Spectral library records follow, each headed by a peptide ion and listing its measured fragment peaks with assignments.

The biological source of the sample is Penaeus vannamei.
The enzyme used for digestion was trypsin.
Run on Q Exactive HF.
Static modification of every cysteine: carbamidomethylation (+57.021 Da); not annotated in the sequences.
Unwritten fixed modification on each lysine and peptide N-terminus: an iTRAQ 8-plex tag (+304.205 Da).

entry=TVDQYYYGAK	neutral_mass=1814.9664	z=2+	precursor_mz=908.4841
│ ProductMz │ rel. int. │ Ion │
│ 136.076 │ 29 │ immonium Y │
│ 139.087 │ 26 │  │
│ 141.093 │ 32 │  │
│ 143.099 │ 16 │  │
│ 145.099 │ 24 │  │
│ 147.110 │ 41 │  │
│ 149.117 │ 32 │  │
│ 201.183 │ 69 │  │
│ 203.184 │ 78 │  │
│ 205.191 │ 58 │  │
│ 207.113 │ 24 │  │
│ 219.193 │ 62 │  │
│ 221.194 │ 54 │  │
│ 223.201 │ 33 │  │
│ 305.208 │ 32 │ intact tag │
│ 362.228 │ 30 │  │
│ 388.243 │ 37 │  │
│ 406.254 │ 40 │ b1 │
│ 451.314 │ 100 │ y1 │
│ 475.316 │ 20 │  │
│ 505.322 │ 22 │ b2 │
│ 522.353 │ 86 │ y2 │
│ 579.372 │ 40 │ y3 │
│ 603.378 │ 17 │  │
│ 620.351 │ 86 │ b3 │
│ 651.395 │ 33 │  │
│ 742.438 │ 31 │ y4 │
│ 748.409 │ 46 │ b4 │
│ 788.458 │ 16 │  │
│ 798.468 │ 17 │  │
│ 883.474 │ 13 │ a5 │
│ 885.497 │ 20 │  │
│ 905.497 │ 21 │ y5 │
│ 911.475 │ 47 │ b5 │
│ 1074.542 │ 34 │ b6 │
│ 1196.627 │ 14 │ y7 │
│ 1237.591 │ 17 │ b7 │
│ 1294.627 │ 17 │ b8 │
│ 1311.647 │ 13 │ y8 │
│ 1511.766 │ 44 │  │
Confidence: 0.99

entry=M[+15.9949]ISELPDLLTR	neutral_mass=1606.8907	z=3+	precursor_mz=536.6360
│ ProductMz │ rel. int. │ Ion │
│ 110.071 │ 5 │  │
│ 136.075 │ 6 │  │
│ 149.044 │ 13 │  │
│ 153.108 │ 4 │  │
│ 156.077 │ 4 │  │
│ 158.081 │ 3 │  │
│ 160.088 │ 3 │  │
│ 167.055 │ 23 │  │
│ 168.055 │ 3 │  │
│ 175.119 │ 5 │ y1 │
│ 192.101 │ 4 │  │
│ 199.071 │ 3 │  │
│ 213.087 │ 6 │  │
│ 219.191 │ 3 │  │
│ 221.084 │ 3 │  │
│ 223.063 │ 7 │  │
│ 226.626 │ 4 │  │
│ 237.123 │ 3 │  │
│ 239.094 │ 9 │  │
│ 253.078 │ 5 │  │
│ 281.050 │ 14 │  │
│ 299.061 │ 100 │  │
│ 301.059 │ 5 │  │
│ 305.208 │ 4 │  │
│ 317.678 │ 3 │  │
│ 326.170 │ 3 │  │
│ 344.975 │ 12 │  │
│ 345.974 │ 3 │  │
│ 357.710 │ 5 │ y6^2 │
│ 359.028 │ 12 │  │
│ 415.036 │ 28 │  │
│ 418.292 │ 7 │  │
│ 451.311 │ 4 │  │
│ 452.244 │ 12 │ b1 │
│ 502.334 │ 10 │ y4 │
│ 565.328 │ 4 │ b2 │
│ 617.359 │ 5 │ y5 │
│ 714.414 │ 19 │ y6 │
│ 717.406 │ 3 │ b4-CH4SO │
│ 781.404 │ 7 │ b4 │
Confidence: 0.99

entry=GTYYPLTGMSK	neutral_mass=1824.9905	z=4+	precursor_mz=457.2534
│ ProductMz │ rel. int. │ Ion │
│ 104.053 │ 14 │ immonium M │
│ 110.071 │ 15 │  │
│ 136.076 │ 100 │ immonium Y │
│ 141.093 │ 7 │  │
│ 143.099 │ 8 │  │
│ 145.099 │ 11 │  │
│ 147.110 │ 6 │  │
│ 153.108 │ 22 │  │
│ 158.081 │ 12 │  │
│ 159.091 │ 13 │  │
│ 160.087 │ 12 │  │
│ 163.110 │ 6 │  │
│ 166.086 │ 14 │  │
│ 170.060 │ 12 │  │
│ 174.131 │ 14 │  │
│ 175.120 │ 8 │  │
│ 182.081 │ 10 │  │
│ 183.149 │ 22 │ int(PL-CO) │
│ 201.182 │ 21 │  │
│ 211.144 │ 11 │ int(PL) │
│ 219.192 │ 23 │  │
│ 269.183 │ 8 │  │
│ 294.180 │ 13 │  │
│ 305.208 │ 15 │  │
│ 362.231 │ 10 │ b1 │
│ 404.275 │ 11 │  │
│ 418.293 │ 7 │  │
│ 445.269 │ 12 │ b2-H2O │
│ 451.315 │ 44 │ y1 │
│ 463.279 │ 17 │ b2 │
│ 538.348 │ 24 │ y2 │
│ 546.351 │ 6 │  │
│ 598.366 │ 13 │  │
│ 608.335 │ 7 │ b3-H2O │
│ 626.343 │ 31 │ b3 │
│ 675.394 │ 7 │  │
│ 709.416 │ 6 │  │
│ 726.417 │ 7 │  │
│ 789.405 │ 20 │ b4 │
│ 827.458 │ 8 │ y5 │
Confidence: 0.99

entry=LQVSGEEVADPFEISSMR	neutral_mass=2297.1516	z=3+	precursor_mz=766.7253
│ ProductMz │ rel. int. │ Ion │
│ 102.055 │ 20 │ immonium E │
│ 110.071 │ 23 │  │
│ 145.099 │ 9 │  │
│ 175.119 │ 13 │ y1 │
│ 183.149 │ 12 │  │
│ 187.071 │ 14 │ int(GE) │
│ 201.182 │ 12 │  │
│ 211.144 │ 11 │  │
│ 217.133 │ 18 │ int(PF-CO) │
│ 219.193 │ 16 │  │
│ 245.128 │ 11 │ int(PF) │
│ 274.103 │ 9 │ int(SGE) │
│ 280.165 │ 12 │  │
│ 305.209 │ 11 │  │
│ 317.098 │ 17 │  │
│ 323.219 │ 15 │  │
│ 327.083 │ 24 │  │
│ 345.093 │ 26 │  │
│ 374.170 │ 13 │ int(PFE) │
│ 418.294 │ 46 │ b1 │
│ 480.223 │ 20 │ y4 │
│ 483.739 │ 13 │ y8^2 │
│ 546.352 │ 38 │ b2 │
│ 579.218 │ 9 │  │
│ 593.307 │ 23 │ y5 │
│ 645.421 │ 34 │ b3 │
│ 722.350 │ 22 │ y6 │
│ 732.451 │ 16 │ b4 │
│ 781.273 │ 10 │  │
│ 789.477 │ 12 │ b5 │
│ 869.416 │ 16 │ y7 │
│ 880.347 │ 17 │  │
│ 918.518 │ 30 │ b6 │
│ 966.470 │ 100 │ y8 │
│ 1047.559 │ 55 │ b7 │
│ 1081.496 │ 19 │ y9 │
│ 1090.483 │ 61 │  │
│ 1152.544 │ 18 │ y10 │
│ 1189.549 │ 14 │  │
│ 1332.692 │ 9 │ b10 │
Confidence: 0.99